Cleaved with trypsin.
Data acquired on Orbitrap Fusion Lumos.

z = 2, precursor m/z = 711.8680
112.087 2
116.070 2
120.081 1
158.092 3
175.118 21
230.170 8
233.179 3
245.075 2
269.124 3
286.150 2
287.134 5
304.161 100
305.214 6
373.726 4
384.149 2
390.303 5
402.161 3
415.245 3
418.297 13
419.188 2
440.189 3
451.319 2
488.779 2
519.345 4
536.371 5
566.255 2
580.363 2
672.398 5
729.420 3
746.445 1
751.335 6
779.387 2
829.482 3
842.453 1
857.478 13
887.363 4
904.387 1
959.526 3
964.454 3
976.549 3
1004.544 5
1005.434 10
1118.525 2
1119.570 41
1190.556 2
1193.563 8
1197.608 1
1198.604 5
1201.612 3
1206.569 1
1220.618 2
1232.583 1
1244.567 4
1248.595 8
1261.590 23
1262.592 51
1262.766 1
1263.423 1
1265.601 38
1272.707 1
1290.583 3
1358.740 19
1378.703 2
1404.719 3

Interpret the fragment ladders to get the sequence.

The precursor m/z of 711.8680 at charge 2+ translates to a neutral mass of 1421.721 Da.

From the C-terminus, the y series, with water plus one proton (19.018) as its origin:
y1 175.118: +156.100 = R
y2 304.161: +129.043 = E
y3 419.188: +115.027 = D
y4 566.255: +147.067 = F
y6 751.335: +185.080 = a mass that would fit A + N, or G + Q
y7 904.387: +153.052 = H(+15.99)
y8 1005.434: +101.047 = T
From the last y ion to the whole peptide (MH+): 417.29 = L/I with the terminal +304.21

The b-ion series, read from the N-terminus, with a start of 1.007 (one proton):
b1 418.297: +417.290 = L/I with the terminal +304.21
b2 519.345: +101.048 = T
b3 672.398: +153.053 = H(+15.99)
b4 729.420: +57.022 = G
b5 857.478: +128.058 = Q
b6 1004.544: +147.066 = F
b7 1119.570: +115.026 = D
Last b ion to MH+ minus water: 285.15 = a mass that would fit E + R, or V + W

The peptide matched here is (tmtpro)-ITH(ox)GQFDER; its mass is calculated as 1421.722 Da. The masses do not tell L from I, so that choice is not read from the ladders.

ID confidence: 0.90
Peaks accounted for:
112.09,imm(R-NH3)
120.08,imm(F)
158.09,y1-NH3
175.12,y1
245.08,int. DE
286.15,y2-H2O
287.13,y2-NH3
304.16,y2
305.21,intact tag
390.30,a1
402.16,y3-NH3
418.30,b1
419.19,y3
440.19,int. TH(ox)GQ
519.35,b2
566.26,y4
672.40,b3
729.42,b4
751.34,y6
829.48,a5
857.48,b5
887.36,y7-NH3
904.39,y7
976.55,a6
1004.54,b6
1005.43,y8
1119.57,b7